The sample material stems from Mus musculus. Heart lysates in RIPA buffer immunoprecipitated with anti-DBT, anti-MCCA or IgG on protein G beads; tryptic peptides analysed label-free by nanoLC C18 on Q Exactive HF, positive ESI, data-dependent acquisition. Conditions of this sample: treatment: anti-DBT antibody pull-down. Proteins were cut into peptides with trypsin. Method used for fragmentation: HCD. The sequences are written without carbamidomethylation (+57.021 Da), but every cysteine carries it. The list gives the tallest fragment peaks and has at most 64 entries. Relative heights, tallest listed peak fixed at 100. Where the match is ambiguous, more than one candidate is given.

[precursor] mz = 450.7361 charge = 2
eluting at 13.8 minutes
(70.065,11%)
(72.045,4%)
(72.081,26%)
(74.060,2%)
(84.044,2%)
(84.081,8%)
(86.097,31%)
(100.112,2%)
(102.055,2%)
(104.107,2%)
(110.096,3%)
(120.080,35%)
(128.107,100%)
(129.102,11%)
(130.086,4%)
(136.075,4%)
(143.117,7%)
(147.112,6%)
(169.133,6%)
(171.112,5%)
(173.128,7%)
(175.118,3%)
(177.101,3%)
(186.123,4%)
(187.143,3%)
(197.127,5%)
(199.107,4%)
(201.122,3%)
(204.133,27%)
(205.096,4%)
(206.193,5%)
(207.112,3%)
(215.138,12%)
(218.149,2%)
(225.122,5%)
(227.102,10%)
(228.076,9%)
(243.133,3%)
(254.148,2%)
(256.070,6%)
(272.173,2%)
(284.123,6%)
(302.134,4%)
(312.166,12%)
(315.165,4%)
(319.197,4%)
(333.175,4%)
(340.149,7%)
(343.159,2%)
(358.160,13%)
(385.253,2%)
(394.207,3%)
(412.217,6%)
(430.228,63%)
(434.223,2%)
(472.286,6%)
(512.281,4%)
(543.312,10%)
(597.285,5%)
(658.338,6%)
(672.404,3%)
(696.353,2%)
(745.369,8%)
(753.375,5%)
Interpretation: [Acetyl]-LSDIPEGK
Probability: 90%
Formula: C39H65N9O15
Calculated mass: 899.4600 Da
Backbone bonds with an ion: 7 of 7
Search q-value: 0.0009
Organism: Mus musculus
Measured neutral mass: 899.458 Da
Fragment assignments: 128.11 = a1, 430.23 = y4, 86.10 = immonium L/I, 204.13 = y2, 358.16 = b3, 215.14 = a2, 129.10 = y1-H2O, 70.07 = immonium P, 227.10 = internal-PE, 543.31 = y5, 745.37 = y7, 84.08 = immonium K-NH3, 340.15 = b3-H2O, 658.34 = y6, 412.22 = y4-H2O, 147.11 = y1, 284.12 = internal-PEG, 225.12 = b2-H2O, 199.11 = internal-PE-CO, 130.09 = y1-NH3, 186.12 = y2-H2O, 333.18 = y3, 315.17 = y3-H2O, 243.13 = b2, 102.06 = immonium E, 84.04 = immonium E-H2O